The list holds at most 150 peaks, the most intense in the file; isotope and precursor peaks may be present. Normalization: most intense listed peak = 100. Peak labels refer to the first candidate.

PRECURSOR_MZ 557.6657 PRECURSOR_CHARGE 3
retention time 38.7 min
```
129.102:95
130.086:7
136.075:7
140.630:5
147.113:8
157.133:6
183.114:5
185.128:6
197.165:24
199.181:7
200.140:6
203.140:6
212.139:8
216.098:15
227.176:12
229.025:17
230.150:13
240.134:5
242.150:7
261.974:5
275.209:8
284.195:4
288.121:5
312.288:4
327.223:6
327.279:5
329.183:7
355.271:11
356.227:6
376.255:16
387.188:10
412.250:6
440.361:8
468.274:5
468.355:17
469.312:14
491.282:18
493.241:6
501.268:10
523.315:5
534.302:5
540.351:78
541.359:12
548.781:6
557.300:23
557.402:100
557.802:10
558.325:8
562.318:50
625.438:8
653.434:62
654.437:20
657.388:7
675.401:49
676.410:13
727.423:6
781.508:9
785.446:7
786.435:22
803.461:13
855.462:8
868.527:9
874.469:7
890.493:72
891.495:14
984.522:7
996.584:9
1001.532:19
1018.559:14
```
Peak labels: 147.113 is y1, 275.209 is y2, 376.255 is y3, 491.282 is y4, 562.318 is y5, 675.401 is y6, 803.461 is y7, 890.493 is y8, 1018.559 is y9, 356.227 is b3, 469.312 is b4, 540.351 is b5, 653.434 is b6, 327.223 is b6²⁺, 868.527 is b8, 996.584 is b9, 129.102 is y1-H2O, 130.086 is y1-NH3, 657.388 is y6-H2O, 785.446 is y7-H2O, 786.435 is y7-NH3, 1001.532 is y9-NH3, 501.268 is y9-NH3²⁺, 240.134 is b2-NH3, 625.438 is a6, 157.133 is int(LA-CO), 185.128 is int(LA), 212.139 is int(TK-H2O), 216.098 is int(QS), 230.150 is int(TK), 242.150 is int(LQ), 284.195 is int(VLA), 288.121 is int(ADT), 329.183 is int(LQS), 541.359 is b5 iso1, 654.437 is b6 iso1, 676.410 is y6 iso1, 891.495 is y8 iso1
Peptide candidates:
1. KQVLALQSQLADTKK - firm
Molecular formula: C73H131N21O23
Calculated mass: 1669.9727 Da
Mass error: +1.6 ppm
Share of listed intensity explained: 67%
Protein's organism: Homo sapiens

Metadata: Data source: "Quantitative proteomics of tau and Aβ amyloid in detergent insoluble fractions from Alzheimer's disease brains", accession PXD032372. The material is from Homo sapiens. 1% sarkosyl extraction of frontal cortex, 100,000g pellet, trypsin or Lys-N digestion, stable isotope labelled standards, label-free LC-MS/MS on Orbitrap. Sample conditions: material: frontal cortex; clinical group: Alzheimer's disease. The protease here was Lys-N. Instrument: Orbitrap Eclipse, HCD.